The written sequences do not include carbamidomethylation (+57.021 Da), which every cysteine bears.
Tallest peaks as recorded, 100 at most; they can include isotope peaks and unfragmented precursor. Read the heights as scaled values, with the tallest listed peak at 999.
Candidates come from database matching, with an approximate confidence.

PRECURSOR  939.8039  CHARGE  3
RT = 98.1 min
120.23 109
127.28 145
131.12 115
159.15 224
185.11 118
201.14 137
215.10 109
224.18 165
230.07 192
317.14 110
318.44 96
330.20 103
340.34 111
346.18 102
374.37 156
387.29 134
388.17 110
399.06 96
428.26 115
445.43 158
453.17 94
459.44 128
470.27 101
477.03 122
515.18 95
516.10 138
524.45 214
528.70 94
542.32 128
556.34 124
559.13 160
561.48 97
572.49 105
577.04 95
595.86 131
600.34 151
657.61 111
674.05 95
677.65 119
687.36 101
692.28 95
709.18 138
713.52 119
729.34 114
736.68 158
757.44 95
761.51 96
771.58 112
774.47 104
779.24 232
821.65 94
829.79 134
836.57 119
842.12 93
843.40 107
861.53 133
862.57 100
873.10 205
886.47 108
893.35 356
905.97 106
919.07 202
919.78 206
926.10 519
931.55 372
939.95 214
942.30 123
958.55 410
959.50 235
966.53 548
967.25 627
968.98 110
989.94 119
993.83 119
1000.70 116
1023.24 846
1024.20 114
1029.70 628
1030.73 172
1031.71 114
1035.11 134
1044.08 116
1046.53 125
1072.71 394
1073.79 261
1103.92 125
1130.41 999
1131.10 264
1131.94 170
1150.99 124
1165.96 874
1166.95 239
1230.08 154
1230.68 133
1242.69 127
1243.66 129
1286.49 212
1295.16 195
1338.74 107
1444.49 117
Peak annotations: 374.37 (y3 +QAR) | 861.53 (y7) | 958.55 (y8 +P) | 1029.70 (y9 +A) | 779.24 (y14²⁺) | 893.35 (y16²⁺ +LD) | 966.53 (y17²⁺ +F) | 1023.24 (y18²⁺ +I) | 1072.71 (y19²⁺ +V) | 1130.41 (y20²⁺ +D) | 1165.96 (y21²⁺ +A) | 159.15 (b2 +SA) | 230.07 (b3 +A) | 317.14 (b4 +S) | 387.29 (b8²⁺) | 886.47 (b9 +I) | 470.27 (b5-H2O) | 542.32 (b6-NH3) | 1243.66 (b12-H2O) | 131.12 (a2) | 836.57 (y15²⁺ or b16-H2O²⁺) | 120.23 (immonium F) | 959.50 (y8 isotope) | 1030.73 (y9 isotope)
Potential peptides:
#1 SAASK(+43.01)ADVIFLDLEDAVAPDDKEQAR (90%)
Chemical formula: C120H193N33O45
Matched intensity: 40%
Cleavages seen: 14 of 25
Protein: CoA ester lyase (mclA, P71503)
Residues the ladder does not order: S1-A2, L11-D12, L13-V17, D20-E23, Q24-R26

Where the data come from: Sample origin: Methylorubrum extorquens PA1. Sample conditions: strain: PA1; material: bacterial cells. The sample was digested using trypsin. Instrument: Orbitrap Fusion (fragmentation by HCD). Fragment m/z values are accurate only to about 0.5.